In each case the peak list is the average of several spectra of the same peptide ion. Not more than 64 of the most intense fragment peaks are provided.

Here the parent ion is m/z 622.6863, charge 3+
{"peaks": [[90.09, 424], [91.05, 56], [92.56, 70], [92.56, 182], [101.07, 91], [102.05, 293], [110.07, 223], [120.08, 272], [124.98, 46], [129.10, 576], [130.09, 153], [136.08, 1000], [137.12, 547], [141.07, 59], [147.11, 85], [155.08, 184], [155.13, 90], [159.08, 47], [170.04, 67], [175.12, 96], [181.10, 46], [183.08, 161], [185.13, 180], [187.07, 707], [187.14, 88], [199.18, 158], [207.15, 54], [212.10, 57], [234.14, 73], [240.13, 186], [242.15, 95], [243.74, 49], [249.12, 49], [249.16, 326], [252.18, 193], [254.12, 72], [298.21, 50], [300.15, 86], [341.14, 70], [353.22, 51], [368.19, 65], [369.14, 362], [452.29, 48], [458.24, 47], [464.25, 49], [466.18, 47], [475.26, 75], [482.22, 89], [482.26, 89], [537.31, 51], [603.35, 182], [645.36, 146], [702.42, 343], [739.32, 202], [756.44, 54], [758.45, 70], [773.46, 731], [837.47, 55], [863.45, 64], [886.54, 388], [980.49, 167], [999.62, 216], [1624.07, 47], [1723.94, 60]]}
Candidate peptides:
1. Q[-17.0265]AGELQEKLIAVNRVSK (0.99)
Calculated mass: 1865.0371 Da; Cleavages seen: 11 of 16; Protein match: Small ribosomal subunit protein uS5 (rpsE, P0A7W1); Location: 7-23; Residues the ladder does not order: Q1-A2, G3-E4, Q6-E7, N13-V15
Identified fragments:
* 773.46 = y7
* 129.10 = y1-H2O
* 886.54 = y8
* 369.14 = b4
* 702.42 = y6
* 102.05 = immonium E
* 999.62 = y9
* 739.32 = b7
* 155.08 = a2
* 603.35 = y5
* 980.49 = b9
* 183.08 = b2
* 130.09 = y1-NH3
* 101.07 = immonium Q
* 482.22 = b5
* 300.15 = internal GEL
* 147.11 = y1
* 234.14 = y2
* 341.14 = a4
* 212.10 = a3
* 756.44 = y7-NH3
* 298.21 = internal LIA

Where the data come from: The biological source of the sample is Escherichia coli. Fragmentation | HCD.